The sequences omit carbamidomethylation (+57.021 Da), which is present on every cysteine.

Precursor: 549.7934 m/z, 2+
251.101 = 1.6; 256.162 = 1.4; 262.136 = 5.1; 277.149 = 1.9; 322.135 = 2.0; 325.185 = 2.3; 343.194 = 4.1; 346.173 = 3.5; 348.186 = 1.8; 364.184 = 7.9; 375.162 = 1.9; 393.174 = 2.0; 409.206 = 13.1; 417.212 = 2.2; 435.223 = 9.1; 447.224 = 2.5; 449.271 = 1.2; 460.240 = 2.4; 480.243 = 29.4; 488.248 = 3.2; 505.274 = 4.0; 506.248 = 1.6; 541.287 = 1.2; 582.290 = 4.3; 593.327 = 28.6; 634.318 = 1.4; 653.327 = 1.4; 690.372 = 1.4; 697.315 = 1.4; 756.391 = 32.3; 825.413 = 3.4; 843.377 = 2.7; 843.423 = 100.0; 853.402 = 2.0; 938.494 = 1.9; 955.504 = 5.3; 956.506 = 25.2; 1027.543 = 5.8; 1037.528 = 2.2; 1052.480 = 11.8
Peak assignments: [(262.14, "y2 +DK"), (409.21, "y3 +F"), (480.24, "y4 +A"), (593.33, "y5 +I"), (756.39, "y6 +Y"), (843.42, "y7 +S"), (956.51, "y8 +I"), (1027.54, "y9 +A"), (256.16, "b3 +AAI"), (343.19, "b4 +S"), (690.37, "b7 +YIA"), (825.41, "y7-H2O"), (938.49, "y8-H2O"), (505.27, "y9-H2O^2"), (325.19, "b4-H2O"), (488.25, "b5-H2O"), (541.29, "precursor-NH3^2"), (251.10, "int. SY"), (346.17, "int. ISY-H2O"), (364.18, "int. ISY"), (435.22, "int. AISY"), (447.22, "int. IAFD")]
ID: AAISYIAFDK
Match confidence: almost certain, 99%
Modified residues: none
Calculated mass: 1097.5757 Da
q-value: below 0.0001
Taxon: Caulobacter vibrioides
Peptide ends: one end was not made by the enzyme

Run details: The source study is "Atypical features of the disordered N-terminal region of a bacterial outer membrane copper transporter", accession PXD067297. Taxonomy: Caulobacter vibrioides NA1000. The sample: strain: NA1000; medium: PYE. Cleavage enzyme: trypsin. Instrument used: timsTOF Pro.